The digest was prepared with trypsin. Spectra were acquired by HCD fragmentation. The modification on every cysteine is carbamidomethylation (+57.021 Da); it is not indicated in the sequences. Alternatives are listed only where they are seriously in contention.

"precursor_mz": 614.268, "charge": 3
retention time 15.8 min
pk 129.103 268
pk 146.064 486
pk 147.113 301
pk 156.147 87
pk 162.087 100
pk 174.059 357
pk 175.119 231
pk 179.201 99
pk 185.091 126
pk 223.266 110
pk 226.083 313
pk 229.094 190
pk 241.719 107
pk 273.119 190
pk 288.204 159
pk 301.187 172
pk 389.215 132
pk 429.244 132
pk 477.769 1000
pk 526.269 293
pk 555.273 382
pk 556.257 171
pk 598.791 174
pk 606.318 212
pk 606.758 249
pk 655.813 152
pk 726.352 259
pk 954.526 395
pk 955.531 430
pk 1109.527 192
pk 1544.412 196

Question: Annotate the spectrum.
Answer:
147.113	y1 +K
389.215	y3 +NQ
526.269	y4 +H
726.352	y6 +AE
1109.527	y10
555.273	y10^2
598.791	y11^2 +S
655.813	y12^2 +N
174.059	b1 +[Acetyl]-M
129.103	y1-18
146.064	a1

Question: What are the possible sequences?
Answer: [Acetyl]-MENNNSPTNAAEHNQK [99%]

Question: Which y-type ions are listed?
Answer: y1, y3, y4, y6, y10, y11 and y12.